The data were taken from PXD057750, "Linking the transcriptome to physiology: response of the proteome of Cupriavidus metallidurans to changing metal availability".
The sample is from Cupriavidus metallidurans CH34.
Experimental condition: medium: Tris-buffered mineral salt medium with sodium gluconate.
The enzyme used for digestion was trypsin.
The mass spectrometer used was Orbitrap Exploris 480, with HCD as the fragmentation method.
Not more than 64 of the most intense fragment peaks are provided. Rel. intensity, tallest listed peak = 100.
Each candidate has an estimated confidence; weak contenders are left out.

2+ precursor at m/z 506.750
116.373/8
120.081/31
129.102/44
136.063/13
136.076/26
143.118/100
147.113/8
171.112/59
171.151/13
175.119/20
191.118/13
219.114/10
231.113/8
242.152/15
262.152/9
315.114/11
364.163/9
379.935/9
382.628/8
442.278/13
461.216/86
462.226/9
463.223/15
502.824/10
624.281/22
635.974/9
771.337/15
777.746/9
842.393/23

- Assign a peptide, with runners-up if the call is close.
  AVAFYPGC(cam)K
Confidence: near certain, 99%

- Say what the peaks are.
  120.081 imm F, 129.102 y1-H2O, 136.076 imm Y, 143.118 a2, 147.113 y1, 171.112 b2, 191.118 AF-CO internal, 219.114 AF internal, 231.113 y4++, 242.152 b3, 315.114 PGC(cam) internal, 364.163 y3, 461.216 y4, 624.281 y5, 771.337 y6, 842.393 y7

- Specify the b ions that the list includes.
  b2 and b3.

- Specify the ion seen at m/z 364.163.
  The peak at m/z 364.163 is y3: the last 3 residues (GCK), charge 1+.

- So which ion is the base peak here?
  Ion a2 is the peak at m/z 143.118: the first 2 residues (AV), charge 1+, minus CO.

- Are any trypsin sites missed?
  Count: 0.